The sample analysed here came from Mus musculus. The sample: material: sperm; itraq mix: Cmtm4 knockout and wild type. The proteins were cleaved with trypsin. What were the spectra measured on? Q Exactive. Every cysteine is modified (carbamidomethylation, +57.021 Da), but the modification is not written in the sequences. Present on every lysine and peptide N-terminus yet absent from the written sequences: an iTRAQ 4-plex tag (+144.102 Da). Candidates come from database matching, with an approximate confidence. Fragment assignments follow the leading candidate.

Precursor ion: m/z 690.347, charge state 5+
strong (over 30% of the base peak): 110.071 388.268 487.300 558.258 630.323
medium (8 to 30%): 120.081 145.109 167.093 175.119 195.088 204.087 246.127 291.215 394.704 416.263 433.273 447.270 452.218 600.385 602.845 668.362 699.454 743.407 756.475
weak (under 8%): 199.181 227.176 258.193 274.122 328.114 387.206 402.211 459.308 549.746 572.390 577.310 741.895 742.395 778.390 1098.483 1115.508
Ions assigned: 110.071 H immonium, 120.081 F immonium, 145.109 whole tag, 167.093 int GH-CO, 175.119 y1, 195.088 int GH, 199.181 int IL-CO, 227.176 int IL, 246.127 int CI-CO, 258.193 b1, 274.122 int CI, 328.114 int DPD, 387.206 int CIL, 388.268 a3, 394.704 y6^2, 416.263 b3, 447.270 b8^2, 452.218 y7^2, 459.308 a4, 487.300 b4, 549.746 y9-NH3^2, 558.258 y9^2, 572.390 a5, 600.385 b5, 668.362 b13^2, 699.454 b6, 741.895 b14^2, 742.395 b14^2 M+1, 756.475 b7, 778.390 y13^2, 1098.483 y9-NH3, 1115.508 y9
Peptide matches:
* LTGAIVGHVGDGNFHCILLVDPDDAEEQRR 90%
Mods: only the fixed ones
Elemental formula: C145[13C]3H235N44[15N]O48S
Calculated monoisotopic mass: 3446.7123 Da
Matched intensity: 84%
Backbone bonds with an ion: 14 of 29
Source protein: Probable D-lactate dehydrogenase, mitochondrial (Ldhd, Q7TNG8)
Protein positions: 391-420
Precursor neutral mass: 3446.699 Da
Order not shown by the fragments: T2-G3, V9-N13, H15-I17, L18-D21, P22-D23, A25-R29